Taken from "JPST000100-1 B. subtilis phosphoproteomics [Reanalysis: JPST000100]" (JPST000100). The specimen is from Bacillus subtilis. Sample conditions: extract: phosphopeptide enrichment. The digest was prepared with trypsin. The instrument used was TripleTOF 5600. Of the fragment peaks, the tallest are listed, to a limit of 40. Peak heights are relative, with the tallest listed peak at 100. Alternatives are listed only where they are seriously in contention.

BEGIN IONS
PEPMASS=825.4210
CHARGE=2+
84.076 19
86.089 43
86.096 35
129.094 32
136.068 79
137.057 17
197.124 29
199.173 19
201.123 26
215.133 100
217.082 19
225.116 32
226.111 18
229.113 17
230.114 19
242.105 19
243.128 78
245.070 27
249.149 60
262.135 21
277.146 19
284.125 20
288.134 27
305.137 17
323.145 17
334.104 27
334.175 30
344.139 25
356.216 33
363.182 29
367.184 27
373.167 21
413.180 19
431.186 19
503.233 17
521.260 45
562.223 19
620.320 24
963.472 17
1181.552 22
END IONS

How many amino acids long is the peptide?
The peptide is 15 residues long.

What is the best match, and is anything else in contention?
ELIISMDEVVGTTDK, 99%

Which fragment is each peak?
86.096 imm L/I; 262.135 y(2); 356.216 b(3); 363.182 y(3); 521.260 y(5); 620.320 y(6); 963.472 y(9); 1181.552 y(11)